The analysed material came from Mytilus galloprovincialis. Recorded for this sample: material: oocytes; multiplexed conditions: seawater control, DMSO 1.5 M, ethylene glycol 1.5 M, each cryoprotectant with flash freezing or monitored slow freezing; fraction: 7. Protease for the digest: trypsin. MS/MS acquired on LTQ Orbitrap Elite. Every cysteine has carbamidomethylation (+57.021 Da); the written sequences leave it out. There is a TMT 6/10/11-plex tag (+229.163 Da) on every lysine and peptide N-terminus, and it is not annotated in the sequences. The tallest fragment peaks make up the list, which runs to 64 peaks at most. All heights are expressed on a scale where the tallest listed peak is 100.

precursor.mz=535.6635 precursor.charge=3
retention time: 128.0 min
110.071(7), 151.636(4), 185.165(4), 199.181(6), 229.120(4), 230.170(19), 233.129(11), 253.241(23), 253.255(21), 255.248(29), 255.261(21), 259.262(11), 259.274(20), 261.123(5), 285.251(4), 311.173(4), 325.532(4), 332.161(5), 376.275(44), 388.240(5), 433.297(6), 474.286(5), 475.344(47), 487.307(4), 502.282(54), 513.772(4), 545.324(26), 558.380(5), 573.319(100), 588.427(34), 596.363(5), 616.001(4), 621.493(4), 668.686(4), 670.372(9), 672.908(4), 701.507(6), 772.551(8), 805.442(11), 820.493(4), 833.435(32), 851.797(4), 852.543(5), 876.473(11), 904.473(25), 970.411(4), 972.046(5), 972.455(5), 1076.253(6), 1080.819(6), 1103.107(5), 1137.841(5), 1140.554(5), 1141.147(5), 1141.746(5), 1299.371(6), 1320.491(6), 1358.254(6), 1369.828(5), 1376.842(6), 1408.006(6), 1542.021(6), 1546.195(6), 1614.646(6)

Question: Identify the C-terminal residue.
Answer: Lysine (K).

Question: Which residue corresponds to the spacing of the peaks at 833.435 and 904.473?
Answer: A gap of 71.038 fits alanine (A), residue mass 71.037.

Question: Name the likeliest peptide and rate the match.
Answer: SANAPYALLVK (confidence 99%)

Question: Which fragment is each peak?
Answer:
y1 +K 376.275
y2 +V 475.344
y3 +L 588.427
y4 +L 701.507
y5 +A 772.551
b2 +SA 388.240
b3 +N 502.282
b4 +A 573.319
b5 +P 670.372
b6 +Y 833.435
b7 +A 904.473
a3 474.286
a4 545.324
a6 805.442
a7 876.473
int PY-CO 233.129
int PY 261.123
int APY 332.161
tag ion 230.170

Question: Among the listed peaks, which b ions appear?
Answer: b2, b3, b4, b5, b6 and b7.

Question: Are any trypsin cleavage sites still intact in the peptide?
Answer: None were missed.